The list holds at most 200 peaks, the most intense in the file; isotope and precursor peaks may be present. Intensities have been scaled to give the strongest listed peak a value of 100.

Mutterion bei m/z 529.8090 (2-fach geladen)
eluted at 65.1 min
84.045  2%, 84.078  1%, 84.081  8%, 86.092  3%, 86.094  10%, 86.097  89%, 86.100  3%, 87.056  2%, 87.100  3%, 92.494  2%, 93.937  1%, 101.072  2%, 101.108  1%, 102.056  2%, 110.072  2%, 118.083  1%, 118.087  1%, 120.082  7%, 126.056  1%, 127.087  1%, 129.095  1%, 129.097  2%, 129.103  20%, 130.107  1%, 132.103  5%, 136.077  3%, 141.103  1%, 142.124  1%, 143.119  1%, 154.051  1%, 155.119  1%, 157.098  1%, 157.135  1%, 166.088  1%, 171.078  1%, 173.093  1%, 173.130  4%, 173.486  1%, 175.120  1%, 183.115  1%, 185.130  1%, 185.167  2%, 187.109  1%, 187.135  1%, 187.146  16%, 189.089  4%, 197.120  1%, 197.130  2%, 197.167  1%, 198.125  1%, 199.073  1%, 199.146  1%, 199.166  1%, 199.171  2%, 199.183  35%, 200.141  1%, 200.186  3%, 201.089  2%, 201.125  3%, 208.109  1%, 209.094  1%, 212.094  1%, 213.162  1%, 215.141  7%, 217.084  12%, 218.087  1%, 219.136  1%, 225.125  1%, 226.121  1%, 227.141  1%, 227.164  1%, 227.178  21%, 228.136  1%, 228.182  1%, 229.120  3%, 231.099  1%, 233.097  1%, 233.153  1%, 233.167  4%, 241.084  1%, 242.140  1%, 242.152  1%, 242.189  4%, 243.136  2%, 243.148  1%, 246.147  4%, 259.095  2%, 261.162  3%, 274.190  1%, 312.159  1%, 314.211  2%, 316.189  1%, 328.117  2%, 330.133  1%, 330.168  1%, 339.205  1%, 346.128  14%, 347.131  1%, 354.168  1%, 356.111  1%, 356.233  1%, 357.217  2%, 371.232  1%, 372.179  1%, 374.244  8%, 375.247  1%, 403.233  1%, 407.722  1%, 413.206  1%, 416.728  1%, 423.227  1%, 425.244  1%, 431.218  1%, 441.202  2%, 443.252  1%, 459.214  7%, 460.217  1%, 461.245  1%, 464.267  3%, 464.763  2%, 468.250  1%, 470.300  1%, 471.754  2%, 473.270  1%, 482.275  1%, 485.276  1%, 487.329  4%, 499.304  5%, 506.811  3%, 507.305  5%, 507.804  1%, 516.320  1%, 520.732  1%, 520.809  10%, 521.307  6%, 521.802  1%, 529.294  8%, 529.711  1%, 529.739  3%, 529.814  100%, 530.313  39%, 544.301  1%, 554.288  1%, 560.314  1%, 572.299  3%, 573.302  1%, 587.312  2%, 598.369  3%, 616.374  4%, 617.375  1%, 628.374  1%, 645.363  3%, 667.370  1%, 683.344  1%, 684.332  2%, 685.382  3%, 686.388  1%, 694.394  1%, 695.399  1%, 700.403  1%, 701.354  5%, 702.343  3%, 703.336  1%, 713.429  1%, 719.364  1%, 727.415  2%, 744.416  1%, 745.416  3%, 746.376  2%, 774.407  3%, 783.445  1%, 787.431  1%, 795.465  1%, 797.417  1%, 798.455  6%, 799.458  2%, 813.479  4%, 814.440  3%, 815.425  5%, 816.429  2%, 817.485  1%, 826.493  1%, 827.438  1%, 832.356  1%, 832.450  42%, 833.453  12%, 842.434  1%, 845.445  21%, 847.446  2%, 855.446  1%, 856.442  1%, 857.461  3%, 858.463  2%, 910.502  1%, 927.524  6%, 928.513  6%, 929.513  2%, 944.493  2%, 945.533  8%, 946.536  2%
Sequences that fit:
1) ILSEELKNL, 99%
PTMs: none
Formula: C47H83N11O16
Calculated mass: 1057.6019 Da
Error: +1.4 ppm
Intensity explained: 69%
Cleavages seen: 8 of 8
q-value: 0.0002
Species: Homo sapiens
Measured neutral mass: 1057.603 Da
Assignments: 84.045 = imm(E-H2O) | 84.081 = imm(K-NH3) | 86.097 = imm(L/I) | 87.056 = imm(N) | 87.100 = imm(L/I) M+1 | 101.108 = imm(K) | 102.056 = imm(E) | 132.103 = y1 | 189.089 = internal SE-CO | 199.073 = internal SE-H2O | 199.183 = a2 | 200.186 = a2 M+1 | 215.141 = internal EL-CO | 217.084 = internal SE | 218.087 = internal SE M+1 | 225.125 = internal EL-H2O | 227.178 = b2 | 228.136 = y2-H2O | 228.182 = b2 M+1 | 229.120 = y2-NH3 | 231.099 = internal EE-CO | 241.084 = internal EE-H2O | 242.189 = internal LK | 243.136 = internal EL | 243.148 = internal KN | 246.147 = y2 | 259.095 = internal EE | 312.159 = internal LSE-H2O | 314.211 = b3 | 328.117 = internal SEE-H2O | 330.168 = internal LSE | 346.128 = internal SEE | 347.131 = internal SEE M+1 | 354.168 = internal EEL-H2O | 356.233 = y3-H2O | 357.217 = y3-NH3 | 371.232 = internal ELK | 372.179 = internal EEL | 374.244 = y3 | 375.247 = y3 M+1 | 407.722 = y7-H2O++ | 416.728 = y7++ | 425.244 = b4-H2O | 443.252 = b4 | 459.214 = internal LSEE | 460.217 = internal LSEE M+1 | 464.267 = b8++ | 464.763 = y8-NH3++ | 470.300 = y4-NH3 | 473.270 = y8++ | 485.276 = internal ELKN | 487.329 = y4 | 520.809 = prec-H2O++ | 521.307 = prec-H2O++ M+1 | 529.814 = prec++ | 530.313 = prec++ M+1 | 544.301 = a5 | 554.288 = b5-H2O | 572.299 = b5 | 573.302 = b5 M+1 | 616.374 = y5 | 617.375 = y5 M+1 | 667.370 = b6-H2O | 685.382 = b6 | 686.388 = b6 M+1 | 745.416 = y6 | 795.465 = b7-H2O | 813.479 = b7 | 814.440 = y7-H2O | 815.425 = y7-NH3 | 816.429 = y7-NH3 M+1 | 832.450 = y7 | 833.453 = y7 M+1 | 910.502 = b8-NH3 | 927.524 = b8 | 928.513 = y8-NH3 | 929.513 = y8-NH3 M+1 | 945.533 = y8 | 946.536 = y8 M+1
Probably mixed in: LSYTRFSLA (2+, m/z 529.29): 201.125 = b2 | 694.394 = y6 | 855.446 = b7 | 857.461 = y7 | 944.493 = y8

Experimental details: The sample was taken from Homo sapiens. Conditions of this sample: run type: fraction series; strain: SK-N-MC expressing HLA-A*02:01; material: cells; health: Ewing sarcoma; treatment: interferon gamma; dose: 100 IU/mL; time: 24 h; extract: HLA class I peptides (bb7.2 immunoprecipitation); fraction: 2. Enzyme field: none; sample not digested. The mass spectrometer used was Orbitrap Fusion, with HCD as the fragmentation method.